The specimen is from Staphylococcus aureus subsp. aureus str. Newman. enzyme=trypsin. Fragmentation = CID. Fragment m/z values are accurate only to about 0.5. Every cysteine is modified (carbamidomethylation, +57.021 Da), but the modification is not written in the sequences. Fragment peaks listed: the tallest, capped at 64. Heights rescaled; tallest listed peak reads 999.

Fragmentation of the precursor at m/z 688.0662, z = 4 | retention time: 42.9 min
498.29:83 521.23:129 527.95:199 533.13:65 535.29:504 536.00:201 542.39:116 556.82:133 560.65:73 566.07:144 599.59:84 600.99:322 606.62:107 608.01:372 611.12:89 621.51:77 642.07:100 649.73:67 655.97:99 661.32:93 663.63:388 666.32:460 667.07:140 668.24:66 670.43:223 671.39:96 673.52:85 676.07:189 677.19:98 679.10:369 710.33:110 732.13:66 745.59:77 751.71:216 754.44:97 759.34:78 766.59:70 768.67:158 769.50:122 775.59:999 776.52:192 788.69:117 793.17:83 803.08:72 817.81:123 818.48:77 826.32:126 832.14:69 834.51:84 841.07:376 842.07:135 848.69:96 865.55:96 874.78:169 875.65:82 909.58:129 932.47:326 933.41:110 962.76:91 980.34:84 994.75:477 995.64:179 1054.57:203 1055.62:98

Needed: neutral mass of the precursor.
A neutral mass of 2748.236 Da follows from (m/z − 1.00728) × 4.

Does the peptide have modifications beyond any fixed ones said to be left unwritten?
Negative.

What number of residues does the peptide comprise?
Peptide length = 23 residues.

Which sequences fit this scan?
RPEDAVTYHMPTHCPSCGHELVR
Match probability: 99%

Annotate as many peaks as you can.
b4 or y4-H2O	498.29
y9^2	527.95
b9^2	535.29
b10^2	600.99
y10^2	608.01
y6	710.33
b13-H2O^2	759.34
y13-H2O^2	766.59
b13^2	768.67
y13^2	775.59
y14^2	841.07
b14^2	848.69
y15^2	909.58
b8	932.47
b8 isotope	933.41
y9	1054.57
y9 isotope	1055.62

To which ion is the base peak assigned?
m/z 775.59 is assigned as y13^2, that is, the last 13 residues (PTHCPSCGHELVR), charge 2+.

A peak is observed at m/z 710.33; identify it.
That's y6 at m/z 710.33, in other words the last 6 residues (GHELVR), charge 1+.

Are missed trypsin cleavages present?
Count: 0.